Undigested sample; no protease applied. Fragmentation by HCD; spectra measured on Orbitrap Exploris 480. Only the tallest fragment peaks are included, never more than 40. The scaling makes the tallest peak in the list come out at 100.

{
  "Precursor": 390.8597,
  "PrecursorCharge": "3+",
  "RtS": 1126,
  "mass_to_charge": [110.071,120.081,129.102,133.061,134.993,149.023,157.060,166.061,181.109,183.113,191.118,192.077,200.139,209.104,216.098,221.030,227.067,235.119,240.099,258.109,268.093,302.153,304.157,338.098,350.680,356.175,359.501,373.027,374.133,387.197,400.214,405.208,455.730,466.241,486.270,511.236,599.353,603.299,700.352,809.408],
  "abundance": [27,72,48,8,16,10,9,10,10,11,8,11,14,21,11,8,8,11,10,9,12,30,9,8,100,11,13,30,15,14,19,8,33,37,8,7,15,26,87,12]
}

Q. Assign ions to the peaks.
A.
mz,ion
466.24,y(3) +YRQ
603.30,y(4) +H
302.15,y(4)^2+
700.35,y(5) +P
350.68,y(5)^2+
400.21,y(6)^2+ +V
455.73,y(7)-NH3^2+
227.07,b(2)-NH3
216.10,a(2)
235.12,internal PH
240.10,internal EQ-H2O
258.11,internal EQ
110.07,imm H

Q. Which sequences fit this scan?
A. NEQVPHYRQ
Confidence: almost certain
Competing matches: nothing close

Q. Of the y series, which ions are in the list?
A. y3, y4, y5 and y6.

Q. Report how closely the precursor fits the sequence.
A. The error is -0.4 ppm, given a calculated m/z of 390.8599.